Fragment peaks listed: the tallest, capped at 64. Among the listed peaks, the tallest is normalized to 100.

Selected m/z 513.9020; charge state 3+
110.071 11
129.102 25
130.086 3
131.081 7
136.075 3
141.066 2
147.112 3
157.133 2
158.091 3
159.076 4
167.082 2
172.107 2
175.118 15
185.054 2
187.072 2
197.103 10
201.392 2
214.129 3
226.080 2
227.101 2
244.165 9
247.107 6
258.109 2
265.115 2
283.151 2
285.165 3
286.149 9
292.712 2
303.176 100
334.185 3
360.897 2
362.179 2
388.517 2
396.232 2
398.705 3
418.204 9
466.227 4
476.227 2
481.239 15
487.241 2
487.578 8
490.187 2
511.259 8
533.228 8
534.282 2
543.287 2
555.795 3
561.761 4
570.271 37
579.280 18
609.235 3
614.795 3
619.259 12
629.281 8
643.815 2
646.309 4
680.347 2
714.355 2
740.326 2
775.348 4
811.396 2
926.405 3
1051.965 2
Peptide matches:
- GRS[Phospho]LDRELDDQR (confidence 0.99)
Elemental formula: C57H99N22O26P; Precursor mass error: +0.2 ppm; Bond coverage: 8 of 11; Observed mass: 1538.684 Da; Order taken from the database: G1-R2, S3-D5
Assignments: {"303.176": "y2", "570.271": "b10-H3PO4(2+)", "481.239": "precursor-H3PO4(3+)", "175.118": "y1", "619.259": "b10(2+)", "197.103": "b2-NH3", "286.149": "y2-NH3", "418.204": "y3", "511.259": "b5-H3PO4", "533.228": "y4", "629.281": "y5-NH3", "646.309": "y5", "466.227": "y7(2+)", "775.348": "y6", "214.129": "b2", "158.091": "y1-NH3", "285.165": "y2-H2O", "334.185": "b6-H3PO4(2+)", "398.705": "b7-H3PO4(2+)", "609.235": "b5", "614.795": "y10-H3PO4(2+)", "396.232": "b4-H3PO4", "283.151": "b3-H3PO4", "258.109": "y4-H2O(2+)"}

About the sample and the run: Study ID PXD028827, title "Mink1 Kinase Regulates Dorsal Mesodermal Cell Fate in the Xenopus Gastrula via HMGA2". Sample organism: Xenopus tropicalis. Sample conditions: material: whole embryo lysate, soluble fraction; genotype: mink1 crispant; treatment: Cas9 with mink1 sgRNA injection; time: stage 12. The peptides were measured on LTQ Orbitrap Elite.